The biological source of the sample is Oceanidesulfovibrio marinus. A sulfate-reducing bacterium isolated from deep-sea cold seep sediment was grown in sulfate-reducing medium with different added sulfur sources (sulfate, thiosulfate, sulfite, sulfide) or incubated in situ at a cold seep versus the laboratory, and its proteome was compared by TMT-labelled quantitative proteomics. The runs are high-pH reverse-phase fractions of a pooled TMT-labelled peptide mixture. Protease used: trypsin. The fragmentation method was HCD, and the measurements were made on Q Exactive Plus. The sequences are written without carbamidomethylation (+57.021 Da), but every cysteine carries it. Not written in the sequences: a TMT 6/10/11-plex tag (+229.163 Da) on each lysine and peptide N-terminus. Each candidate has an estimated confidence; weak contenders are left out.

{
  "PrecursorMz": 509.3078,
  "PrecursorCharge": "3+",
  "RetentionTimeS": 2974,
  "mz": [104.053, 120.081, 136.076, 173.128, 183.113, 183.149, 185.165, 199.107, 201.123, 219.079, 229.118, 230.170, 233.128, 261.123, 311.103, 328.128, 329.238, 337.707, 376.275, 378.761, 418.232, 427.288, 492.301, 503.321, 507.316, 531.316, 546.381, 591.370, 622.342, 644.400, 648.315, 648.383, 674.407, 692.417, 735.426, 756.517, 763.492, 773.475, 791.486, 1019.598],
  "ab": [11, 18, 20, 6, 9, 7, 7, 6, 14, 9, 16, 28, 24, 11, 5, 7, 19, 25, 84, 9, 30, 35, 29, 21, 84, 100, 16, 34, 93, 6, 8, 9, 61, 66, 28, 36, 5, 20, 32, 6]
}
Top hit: VYVTVLDMK
Conf.: 0.99
Precursor error: +1.6 ppm
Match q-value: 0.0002
Taxon: Oceanidesulfovibrio marinus
Residues the ladder does not order: none
Matched peaks: [(376.275, "y(1)"), (507.316, "y(2)"), (622.342, "y(3)"), (735.426, "y(4)"), (329.238, "b(1)"), (492.301, "b(2)"), (591.370, "b(3)"), (692.417, "b(4)"), (791.486, "b(5)"), (1019.598, "b(7)"), (674.407, "b(4)-H2O"), (773.475, "b(5)-H2O"), (763.492, "a(5)"), (173.128, "int. VT-CO"), (183.113, "int. VT-H2O"), (201.123, "int. VT"), (229.118, "int. LD"), (104.053, "Imm-M"), (136.076, "Imm-Y"), (230.170, "whole tag")]